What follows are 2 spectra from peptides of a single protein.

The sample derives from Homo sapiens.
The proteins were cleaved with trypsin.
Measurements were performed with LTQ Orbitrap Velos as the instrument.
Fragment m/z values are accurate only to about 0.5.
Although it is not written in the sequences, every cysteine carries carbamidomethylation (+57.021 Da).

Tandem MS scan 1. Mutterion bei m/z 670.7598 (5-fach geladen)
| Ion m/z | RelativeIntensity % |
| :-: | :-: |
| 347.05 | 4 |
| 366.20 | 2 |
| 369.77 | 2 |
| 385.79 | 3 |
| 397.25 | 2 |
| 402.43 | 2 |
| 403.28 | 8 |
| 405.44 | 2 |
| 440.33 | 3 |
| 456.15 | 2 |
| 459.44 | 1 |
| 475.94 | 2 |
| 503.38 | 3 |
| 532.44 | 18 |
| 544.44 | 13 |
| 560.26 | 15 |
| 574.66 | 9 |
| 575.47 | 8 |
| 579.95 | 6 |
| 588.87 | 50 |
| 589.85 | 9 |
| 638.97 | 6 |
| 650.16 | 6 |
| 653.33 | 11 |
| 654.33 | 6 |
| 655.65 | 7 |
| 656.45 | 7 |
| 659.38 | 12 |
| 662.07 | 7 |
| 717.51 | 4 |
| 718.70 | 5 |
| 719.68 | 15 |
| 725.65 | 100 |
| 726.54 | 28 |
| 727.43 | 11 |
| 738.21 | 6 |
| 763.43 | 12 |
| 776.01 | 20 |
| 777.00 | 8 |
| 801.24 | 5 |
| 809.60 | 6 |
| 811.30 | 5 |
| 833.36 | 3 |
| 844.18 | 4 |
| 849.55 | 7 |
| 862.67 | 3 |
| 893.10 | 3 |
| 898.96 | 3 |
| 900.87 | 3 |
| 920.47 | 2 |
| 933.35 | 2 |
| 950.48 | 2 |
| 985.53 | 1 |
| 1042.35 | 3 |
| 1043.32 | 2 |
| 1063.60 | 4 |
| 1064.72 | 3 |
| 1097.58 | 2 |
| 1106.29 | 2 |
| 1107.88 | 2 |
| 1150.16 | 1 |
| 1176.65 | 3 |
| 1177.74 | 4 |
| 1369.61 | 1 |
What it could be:
* LK(+8)ER(+10)EEFLIPIYHQVAVQFADLHDTPGR(+10), confident
Fragment annotation: b6^2 at 402.43 | y7^2 at 403.28 | y4 at 440.33 | b7^2 at 475.94 | b8^2 at 532.44 | b9^2 at 588.87 | y19^3 at 725.65 | y20^3 at 763.43 | y16^2 at 900.87 | y8 at 920.47 | b7 at 950.48 | b8 at 1063.60 | b8 iso1 at 1064.72 | b9 at 1176.65

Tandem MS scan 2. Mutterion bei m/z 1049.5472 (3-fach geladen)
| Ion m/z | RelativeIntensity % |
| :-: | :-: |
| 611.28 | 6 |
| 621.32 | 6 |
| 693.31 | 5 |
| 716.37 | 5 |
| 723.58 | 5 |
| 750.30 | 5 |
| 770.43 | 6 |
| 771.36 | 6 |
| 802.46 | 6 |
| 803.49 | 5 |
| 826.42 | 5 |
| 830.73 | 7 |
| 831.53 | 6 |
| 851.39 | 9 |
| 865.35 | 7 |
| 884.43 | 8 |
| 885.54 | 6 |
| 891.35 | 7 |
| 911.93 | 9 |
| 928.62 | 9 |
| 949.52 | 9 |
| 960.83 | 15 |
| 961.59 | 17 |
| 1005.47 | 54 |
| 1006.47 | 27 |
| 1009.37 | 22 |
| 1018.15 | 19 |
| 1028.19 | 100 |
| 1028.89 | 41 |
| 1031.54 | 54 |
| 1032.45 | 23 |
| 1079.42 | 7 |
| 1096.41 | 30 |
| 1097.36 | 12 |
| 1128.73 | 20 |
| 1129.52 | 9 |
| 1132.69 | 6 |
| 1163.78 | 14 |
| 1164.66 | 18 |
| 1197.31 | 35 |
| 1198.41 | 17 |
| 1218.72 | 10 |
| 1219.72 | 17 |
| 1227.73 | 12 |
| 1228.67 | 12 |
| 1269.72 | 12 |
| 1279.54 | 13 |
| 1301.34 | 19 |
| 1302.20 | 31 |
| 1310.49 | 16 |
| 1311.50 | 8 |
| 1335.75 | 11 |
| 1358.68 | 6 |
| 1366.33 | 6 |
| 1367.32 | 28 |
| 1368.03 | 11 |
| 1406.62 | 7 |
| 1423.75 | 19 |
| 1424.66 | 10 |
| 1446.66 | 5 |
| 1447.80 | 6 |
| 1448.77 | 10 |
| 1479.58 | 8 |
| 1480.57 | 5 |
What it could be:
* TAQIMFQAYGDK(+4)QGPLHGM(ox)LINTPYVTK(+4), confident
Fragment annotation: y5 at 611.28 | y7 at 826.42 | b8 at 891.35 | y24^3 at 911.93 | y20^2 at 1128.73 | b12 at 1358.68 | y24^2 at 1367.32 | y25^2 at 1423.75

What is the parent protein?
Acetyl-CoA carboxylase 1 (ACACA, Q13085).